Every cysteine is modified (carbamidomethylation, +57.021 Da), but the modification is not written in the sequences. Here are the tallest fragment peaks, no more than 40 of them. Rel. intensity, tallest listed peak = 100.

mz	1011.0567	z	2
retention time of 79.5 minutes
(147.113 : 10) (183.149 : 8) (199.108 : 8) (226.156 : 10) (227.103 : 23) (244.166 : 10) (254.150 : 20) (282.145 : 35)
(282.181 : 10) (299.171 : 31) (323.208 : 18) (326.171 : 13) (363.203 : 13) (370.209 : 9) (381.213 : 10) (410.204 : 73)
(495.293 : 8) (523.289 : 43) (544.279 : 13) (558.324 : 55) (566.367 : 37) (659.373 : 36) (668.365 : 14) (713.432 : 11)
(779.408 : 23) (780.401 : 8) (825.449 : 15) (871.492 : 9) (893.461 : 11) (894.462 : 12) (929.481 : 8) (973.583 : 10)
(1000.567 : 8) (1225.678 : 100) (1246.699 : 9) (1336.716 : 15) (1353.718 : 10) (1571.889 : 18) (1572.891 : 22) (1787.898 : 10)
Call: [Delta:H(2)C(2)]-QVQLQQSGAELVRPGASVK (prob. 35%) / none of these (prob. 65%)
Observed mass: 2020.099 Da
What each peak is:
- y_1, 147.113
- a_2, 226.156
- b_2, 254.150
- b_4, 495.293
- y_6, 558.324
- b_18-NH3^2+, 929.481

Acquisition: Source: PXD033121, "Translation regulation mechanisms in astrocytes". Sample: Mus musculus. Protease for the digest: trypsin. The peptide ions were fragmented by HCD; the mass spectrometer was Q Exactive HF.